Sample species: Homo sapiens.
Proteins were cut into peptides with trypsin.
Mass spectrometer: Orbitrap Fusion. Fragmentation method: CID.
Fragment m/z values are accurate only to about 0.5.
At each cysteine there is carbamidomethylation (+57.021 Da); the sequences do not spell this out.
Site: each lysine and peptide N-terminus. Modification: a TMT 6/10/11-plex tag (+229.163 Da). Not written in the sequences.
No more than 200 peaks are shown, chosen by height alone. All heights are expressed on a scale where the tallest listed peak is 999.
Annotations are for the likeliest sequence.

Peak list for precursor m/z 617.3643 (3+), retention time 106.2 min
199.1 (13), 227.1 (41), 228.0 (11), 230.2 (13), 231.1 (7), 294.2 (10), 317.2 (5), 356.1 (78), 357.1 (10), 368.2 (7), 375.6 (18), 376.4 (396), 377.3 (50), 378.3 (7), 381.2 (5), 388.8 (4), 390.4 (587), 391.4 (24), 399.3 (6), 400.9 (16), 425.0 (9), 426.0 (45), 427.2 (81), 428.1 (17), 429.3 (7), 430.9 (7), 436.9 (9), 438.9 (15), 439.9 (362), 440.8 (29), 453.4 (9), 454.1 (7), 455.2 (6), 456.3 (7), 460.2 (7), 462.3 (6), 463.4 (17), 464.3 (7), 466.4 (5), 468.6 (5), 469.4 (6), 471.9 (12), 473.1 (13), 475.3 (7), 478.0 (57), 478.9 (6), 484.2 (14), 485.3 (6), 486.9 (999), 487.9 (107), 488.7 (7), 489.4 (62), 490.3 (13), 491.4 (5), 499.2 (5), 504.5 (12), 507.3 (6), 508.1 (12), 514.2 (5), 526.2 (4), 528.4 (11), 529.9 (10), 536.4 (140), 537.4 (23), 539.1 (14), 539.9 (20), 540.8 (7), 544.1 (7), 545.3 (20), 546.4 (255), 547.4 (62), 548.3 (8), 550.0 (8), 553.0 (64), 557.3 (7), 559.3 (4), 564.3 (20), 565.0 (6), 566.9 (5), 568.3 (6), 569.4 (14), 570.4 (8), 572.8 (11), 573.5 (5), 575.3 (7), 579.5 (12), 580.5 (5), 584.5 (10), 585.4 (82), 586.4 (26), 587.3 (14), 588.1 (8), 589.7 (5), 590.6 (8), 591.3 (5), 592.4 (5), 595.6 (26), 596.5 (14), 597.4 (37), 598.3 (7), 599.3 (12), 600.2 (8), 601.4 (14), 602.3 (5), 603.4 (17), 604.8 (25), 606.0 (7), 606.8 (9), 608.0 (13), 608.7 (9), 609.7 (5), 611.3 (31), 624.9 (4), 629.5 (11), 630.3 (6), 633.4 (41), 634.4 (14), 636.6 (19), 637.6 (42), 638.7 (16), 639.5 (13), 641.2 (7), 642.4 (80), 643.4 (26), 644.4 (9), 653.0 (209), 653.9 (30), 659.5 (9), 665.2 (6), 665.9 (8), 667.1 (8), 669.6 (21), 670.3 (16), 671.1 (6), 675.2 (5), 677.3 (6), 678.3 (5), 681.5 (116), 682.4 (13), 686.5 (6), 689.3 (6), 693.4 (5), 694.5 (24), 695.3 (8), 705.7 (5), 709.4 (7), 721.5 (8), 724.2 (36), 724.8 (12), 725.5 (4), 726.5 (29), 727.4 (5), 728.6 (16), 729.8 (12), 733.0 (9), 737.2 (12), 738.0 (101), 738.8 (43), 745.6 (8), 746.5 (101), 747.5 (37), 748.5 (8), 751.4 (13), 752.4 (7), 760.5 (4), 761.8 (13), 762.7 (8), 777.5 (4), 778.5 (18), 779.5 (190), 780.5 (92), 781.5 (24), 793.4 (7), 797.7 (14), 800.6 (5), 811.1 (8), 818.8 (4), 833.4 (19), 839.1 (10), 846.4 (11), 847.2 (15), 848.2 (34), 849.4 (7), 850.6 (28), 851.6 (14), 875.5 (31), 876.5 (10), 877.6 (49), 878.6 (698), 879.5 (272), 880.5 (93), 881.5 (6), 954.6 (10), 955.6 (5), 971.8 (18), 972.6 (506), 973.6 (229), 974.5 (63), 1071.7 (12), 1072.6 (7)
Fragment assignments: y1 +K 376.4 | y2 +L 489.4 | y3 +G 546.4 | y5 +EA 746.5 | y6 +E 875.5 | y7 +P 972.6 | y7^2+ 486.9 | y8^2+ +V 536.4 | y10^2+ +GH 633.4 | b3 +LLE 585.4 | b4 +G 642.4 | b5 +H 779.5 | b5^2+ 390.4 | b6 +V 878.6 | b6^2+ 439.9 | b8^2+ +PE 553.0 | b10^2+ +EA 653.0 | b11^2+ +G 681.5 | b12^2+ +L 738.0 | y1 iso1 377.3 | y2 iso1 490.3 | y3 iso1 547.4 | b3 iso1 586.4 | b4 iso1 643.4 | y5 iso1 747.5 | b5 iso1 780.5 | y6 iso1 876.5 | b6 iso1 879.5 | y7 iso1 973.6
Sequence: LLEGHVPEEAGLK (0.99)
Elemental formula: C78[13C]8H142N18[15N]2O24; Theoretical neutral mass: 1849.0715 Da; Matched intensity: 70%; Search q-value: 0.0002; Observed mass: 1849.071 Da; Order not fixed by the main ion series: L1-E3, E9-A10